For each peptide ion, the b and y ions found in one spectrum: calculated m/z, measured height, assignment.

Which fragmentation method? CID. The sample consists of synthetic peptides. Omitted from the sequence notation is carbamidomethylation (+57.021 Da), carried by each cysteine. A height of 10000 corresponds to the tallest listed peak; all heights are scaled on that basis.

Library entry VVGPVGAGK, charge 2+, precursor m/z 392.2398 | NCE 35
199.1441 : 3899 "b2"
256.1656 : 400 "b3"
293.1714 : 300 "y7²⁺"
332.1928 : 100 "y4"
342.7056 : 400 "y8²⁺"
528.3140 : 600 "y6"
585.3355 : 10000 "y7"
684.4039 : 500 "y8"

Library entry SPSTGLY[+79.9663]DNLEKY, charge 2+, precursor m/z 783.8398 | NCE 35
272.1241 : 300 "b3"
310.1761 : 3101 "y2"
373.1718 : 500 "b4"
391.1900 : 100 "y6²⁺"
430.1932 : 600 "b5"
439.2187 : 1700 "y3"
543.2773 : 1400 "b6"
552.3028 : 1200 "y4"
569.2468 : 200 "y8²⁺"
597.7576 : 1400 "y9²⁺"
648.2814 : 1400 "y10²⁺"
666.3457 : 3701 "y5"
691.7974 : 3999 "y11²⁺"
693.3029 : 700 "b12²⁺"
740.3238 : 3799 "y12²⁺"
901.3339 : 2400 "b8"
1015.3768 : 1100 "b9"
1024.4023 : 8301 "y7"
1128.4609 : 2000 "b10"
1137.4863 : 3401 "y8"
1194.5078 : 10000 "y9"
1257.5035 : 7500 "b11"
1295.5555 : 3899 "y10"
1382.5875 : 2900 "y11"
1385.5985 : 600 "b12"

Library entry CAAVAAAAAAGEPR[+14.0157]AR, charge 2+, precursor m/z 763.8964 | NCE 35
232.0750 : 500 "b2"
246.1561 : 300 "y2"
303.1122 : 3301 "b3"
402.1806 : 700 "b4"
416.2728 : 200 "y3"
421.2356 : 200 "y8²⁺"
456.7541 : 900 "y9²⁺"
473.2177 : 900 "b5"
492.2727 : 700 "y10²⁺"
513.3256 : 10000 "y4"
527.7913 : 900 "y11²⁺"
544.2548 : 1801 "b6"
563.3098 : 1200 "y12²⁺"
612.8440 : 900 "y13²⁺"
615.2919 : 2600 "b7"
641.3221 : 1400 "b14²⁺"
642.3682 : 700 "y5"
648.3625 : 1200 "y14²⁺"
676.8406 : 1000 "b15²⁺"
683.8811 : 2300 "y15²⁺"
686.3290 : 2300 "b8"
699.3896 : 4800 "y6"
757.3661 : 300 "b9"
770.4268 : 300 "y7"
828.4033 : 1100 "b10"
841.4639 : 1600 "y8"
885.4247 : 700 "b11"
912.5010 : 1600 "y9"
983.5381 : 1400 "y10"
1014.4673 : 1500 "b12"
1054.5752 : 1200 "y11"
1111.5200 : 200 "b13"
1125.6123 : 1600 "y12"
1224.6808 : 300 "y13"
1281.6368 : 300 "b14"
1295.7179 : 200 "y14"
1352.6740 : 1899 "b15"

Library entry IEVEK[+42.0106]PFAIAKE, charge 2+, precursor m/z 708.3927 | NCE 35
243.1339 : 1700 "b2"
276.1554 : 1500 "y2"
342.2024 : 800 "b3"
347.1925 : 4099 "y3"
443.2395 : 200 "b7²⁺"
460.2766 : 2300 "y4"
471.2449 : 800 "b4"
473.2738 : 300 "y8²⁺"
531.3137 : 1300 "y5"
537.7951 : 300 "y9²⁺"
587.3293 : 7900 "y10²⁺"
634.8661 : 300 "b11²⁺"
641.3505 : 4399 "b5"
651.8506 : 600 "y11²⁺"
678.3821 : 200 "y6"
775.4349 : 10000 "y7"
885.4716 : 1000 "b7"
945.5404 : 3201 "y8"
956.5088 : 2700 "b8"
1069.5928 : 7700 "b9"
1074.5830 : 3899 "y9"
1140.6299 : 4299 "b10"
1173.6514 : 4299 "y10"
1302.6940 : 100 "y11"

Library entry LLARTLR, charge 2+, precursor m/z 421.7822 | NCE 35
175.1190 : 9067 "y1"
227.1754 : 3489 "b2"
273.1795 : 465 "y4²⁺"
288.2030 : 1163 "y2"
298.2125 : 465 "b3"
308.6981 : 2325 "y5²⁺"
365.2401 : 2559 "y6²⁺"
389.2507 : 3953 "y3"
454.3136 : 1628 "b4"
545.3518 : 465 "y4"
555.3613 : 2559 "b5"
616.3889 : 1628 "y5"
668.4454 : 10000 "b6"
729.4730 : 233 "y6"

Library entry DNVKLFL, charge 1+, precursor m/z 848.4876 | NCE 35
329.1456 : 2100 "b3"
457.2405 : 1899 "b4"
520.3494 : 1500 "y4"
570.3246 : 7798 "b5"
619.4178 : 600 "y5"
717.3930 : 10000 "b6"
733.4607 : 1200 "y6"

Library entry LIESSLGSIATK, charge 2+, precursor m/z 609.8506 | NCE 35
227.1754 : 2300 "b2"
248.1605 : 500 "y2"
319.1976 : 900 "y3"
356.2180 : 1000 "b3"
432.2816 : 700 "y4"
443.2500 : 600 "b4"
496.7666 : 1000 "y10²⁺"
519.3137 : 1400 "y5"
530.2820 : 900 "b5"
553.3086 : 500 "y11²⁺"
576.3351 : 6899 "y6"
643.3661 : 2200 "b6"
689.4192 : 2700 "y7"
700.3876 : 700 "b7"
776.4512 : 1600 "y8"
787.4196 : 300 "b8"
863.4833 : 3701 "y9"
900.5037 : 300 "b9"
971.5408 : 600 "b10"
992.5259 : 10000 "y10"
1072.5885 : 500 "b11"
1105.6100 : 100 "y11"

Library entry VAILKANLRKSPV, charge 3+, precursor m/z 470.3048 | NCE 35
171.1128 : 900 "b2"
215.1390 : 600 "y2"
284.1969 : 700 "b3"
302.1711 : 200 "y3"
397.2809 : 200 "b4"
407.2507 : 500 "y7²⁺"
442.7693 : 1100 "y8²⁺"
506.8167 : 5000 "y9²⁺"
554.3717 : 1801 "b10²⁺"
563.3588 : 6001 "y10²⁺"
597.8877 : 600 "b11²⁺"
619.9008 : 10000 "y11²⁺"
646.4141 : 800 "b12²⁺"
655.4194 : 8301 "y12²⁺"
813.4941 : 100 "y7"
884.5312 : 300 "y8"

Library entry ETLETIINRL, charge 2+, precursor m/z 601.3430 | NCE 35
231.0975 : 200 "b2"
288.2030 : 900 "y2"
314.7107 : 200 "y5²⁺"
344.1816 : 500 "b3"
402.2459 : 5200 "y3"
429.7558 : 200 "y7²⁺"
473.2242 : 1200 "b4"
486.2979 : 900 "y8²⁺"
515.3300 : 10000 "y4"
535.7957 : 9302 "b9²⁺"
574.2719 : 1400 "b5"
628.4141 : 2600 "y5"
687.3560 : 1700 "b6"
729.4617 : 3799 "y6"
800.4400 : 900 "b7"
858.5043 : 1300 "y7"
914.4829 : 300 "b8"
971.5884 : 800 "y8"
1070.5841 : 400 "b9"

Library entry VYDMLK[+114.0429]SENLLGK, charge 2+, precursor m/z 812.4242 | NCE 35
263.1390 : 300 "b2"
317.2183 : 1400 "y3"
378.1660 : 2100 "b3"
430.3024 : 800 "y4"
432.7178 : 400 "b6²⁺"
501.7826 : 700 "y8²⁺"
509.2065 : 500 "b4"
540.7551 : 100 "b8²⁺"
544.3453 : 1801 "y5"
558.3246 : 1000 "y9²⁺"
597.7766 : 100 "b9²⁺"
622.2905 : 1899 "b5"
623.8448 : 2100 "y10²⁺"
654.3187 : 100 "b10²⁺"
673.3879 : 1801 "y6"
681.3583 : 4900 "y11²⁺"
710.8607 : 200 "b11²⁺"
739.3714 : 200 "b12²⁺"
760.4199 : 10000 "y7"
762.8900 : 1600 "y12²⁺"
864.4284 : 4399 "b6"
951.4604 : 800 "b7"
1002.5579 : 7100 "y8"
1080.5031 : 800 "b8"
1115.6418 : 2500 "y9"
1194.5459 : 500 "b9"
1246.6824 : 1200 "y10"
1307.6300 : 1500 "b10"
1361.7094 : 1000 "y11"
1420.7141 : 3201 "b11"
1477.7356 : 600 "b12"

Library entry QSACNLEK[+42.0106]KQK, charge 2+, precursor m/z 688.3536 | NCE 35
216.0979 : 800 "b2"
275.1714 : 3000 "y2"
287.1350 : 1500 "b3"
403.2664 : 3601 "y3"
408.2529 : 300 "y6²⁺"
447.1656 : 400 "b4"
465.2744 : 800 "y7²⁺"
487.2240 : 700 "b8²⁺"
545.2897 : 2800 "y8²⁺"
551.2715 : 500 "b9²⁺"
561.2086 : 400 "b5"
573.3719 : 10000 "y4"
580.8082 : 6299 "y9²⁺"
615.3008 : 6001 "b10²⁺"
624.3243 : 5498 "y10²⁺"
674.2927 : 300 "b6"
702.4145 : 4800 "y5"
803.3352 : 1300 "b7"
815.4985 : 4299 "y6"
929.5414 : 3799 "y7"
973.4407 : 1400 "b8"
1089.5721 : 3701 "y8"
1101.5358 : 2200 "b9"
1160.6093 : 2800 "y9"
1229.5942 : 1500 "b10"
1247.6412 : 800 "y10"

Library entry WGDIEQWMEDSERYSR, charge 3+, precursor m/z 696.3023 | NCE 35
244.1080 : 400 "b2"
291.1613 : 200 "y4²⁺"
355.6826 : 100 "y5²⁺"
359.1350 : 1300 "b3"
399.1987 : 1200 "y6²⁺"
425.2143 : 200 "y3"
456.7121 : 1100 "y7²⁺"
472.2191 : 400 "b4"
521.2334 : 2400 "y8²⁺"
581.3154 : 200 "y4"
586.7537 : 5601 "y9²⁺"
601.2617 : 500 "b5"
679.7933 : 3401 "y10²⁺"
729.3203 : 300 "b6"
743.8226 : 6802 "y11²⁺"
797.3900 : 200 "y6"
808.3439 : 10000 "y12²⁺"
831.8463 : 100 "b13²⁺"
864.8859 : 3899 "y13²⁺"
912.4170 : 300 "y7"
913.3779 : 700 "b14²⁺"
915.3995 : 400 "b7"
922.3994 : 7002 "y14²⁺"
950.9102 : 8599 "y15²⁺"
956.8940 : 200 "b15²⁺"

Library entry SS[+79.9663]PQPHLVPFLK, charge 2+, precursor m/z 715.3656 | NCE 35
255.0377 : 100 "b2"
260.1969 : 800 "y2"
352.0904 : 200 "b3"
357.6340 : 200 "b6²⁺"
407.2653 : 700 "y3"
414.1760 : 100 "b7²⁺"
427.2683 : 600 "y7²⁺"
463.7102 : 400 "b8²⁺"
475.7947 : 1200 "y8²⁺"
480.1490 : 400 "b4"
504.3181 : 10000 "y4"
512.2366 : 400 "b9²⁺"
539.8240 : 300 "y9²⁺"
577.2018 : 800 "b5"
588.3504 : 7998 "y10²⁺"
603.3865 : 2900 "y5"
642.3129 : 2100 "b11²⁺"
671.8496 : 1700 "y11²⁺"
827.3447 : 1200 "b7"
853.5294 : 500 "y7"
926.4131 : 4299 "b8"
950.5822 : 3999 "y8"
1023.4659 : 100 "b9"
1078.6407 : 4900 "y9"
1170.5343 : 300 "b10"
1283.6184 : 1300 "b11"